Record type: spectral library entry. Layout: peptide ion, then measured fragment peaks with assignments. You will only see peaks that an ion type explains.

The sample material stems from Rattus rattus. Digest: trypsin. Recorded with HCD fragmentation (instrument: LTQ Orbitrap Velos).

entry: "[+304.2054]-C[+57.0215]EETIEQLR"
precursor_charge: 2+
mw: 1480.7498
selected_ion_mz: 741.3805
peaks:
  101.071: 0.16  # imm. Q
  102.055: 0.26  # imm. E
  112.087: 0.17  # imm. R-NH3
  133.043: 0.17  # imm. C(cam)
  158.092: 0.58  # y1-NH3
  175.119: 1.00  # y1
  271.177: 0.20  # y2-NH3
  288.204: 0.15  # y2
  305.208: 0.05  # tag ion
  342.130: 0.19  # internal EET-H2O
  353.182: 0.05  # internal IEQ-H2O
  360.141: 0.07  # internal EET
  371.195: 0.05  # internal IEQ
  399.235: 0.07  # y3-NH3
  416.262: 0.19  # y3
  437.243: 0.08  # a1
  465.241: 0.19  # b1
  545.304: 0.13  # y4
  566.291: 0.06  # a2
  594.282: 0.17  # b2
  658.387: 0.06  # y5
  723.325: 0.18  # b3
  759.440: 0.05  # y6
  806.363: 0.10  # b4-H2O
  824.379: 0.07  # b4
ID confidence: almost certain